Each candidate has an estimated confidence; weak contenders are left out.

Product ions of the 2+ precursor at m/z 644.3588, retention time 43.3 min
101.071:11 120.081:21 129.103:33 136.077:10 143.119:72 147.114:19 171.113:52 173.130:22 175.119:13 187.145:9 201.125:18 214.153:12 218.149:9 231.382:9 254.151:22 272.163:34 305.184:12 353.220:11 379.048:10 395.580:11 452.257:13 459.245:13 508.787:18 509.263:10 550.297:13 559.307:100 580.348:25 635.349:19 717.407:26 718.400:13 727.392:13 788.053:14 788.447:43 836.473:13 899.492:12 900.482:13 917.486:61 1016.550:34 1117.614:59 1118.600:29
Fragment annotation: 147.114 y1 +K | 218.149 y2 +A | 305.184 y3 +S | 452.257 y4 +F | 580.348 y5 +K | 717.407 y6 +H | 788.447 y7 +A | 917.486 y8 +E | 459.245 y8++ | 1016.550 y9 +V | 508.787 y9++ | 1117.614 y10 +T | 559.307 y10++ | 171.113 b2 +AV | 272.163 b3 +T | 836.473 b8 | 129.103 y1-H2O | 201.125 y2-NH3 | 899.492 y8-H2O | 550.297 y10-H2O++ | 254.151 b3-H2O | 353.220 b4-H2O | 143.119 a2 | 635.349 precursor-H2O++ | 120.081 immonium F
Peptide: AVTVEAHKFSAK (high)
Mass error: +3.7 ppm | Intensity explained: 79% | Bond coverage: 10 of 11 | Protein: Large ribosomal subunit protein uL15 (rplO, A0A4P6HP19) | Cleavage: one end was not made by the enzyme | Stretches of unproven order: A1-V2

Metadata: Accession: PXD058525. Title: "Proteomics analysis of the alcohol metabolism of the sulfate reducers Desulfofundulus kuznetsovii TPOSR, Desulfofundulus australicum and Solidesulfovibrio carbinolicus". The sample: material: cells; genotype: wild type; treatment: electron donor: methanol; dose: 20 mM; medium: sulfate basal medium with cobalt and vitamin B12; time: mid-exponential phase. Protease for the digest: trypsin. Which instrument and fragmentation? Orbitrap Exploris 480 and HCD.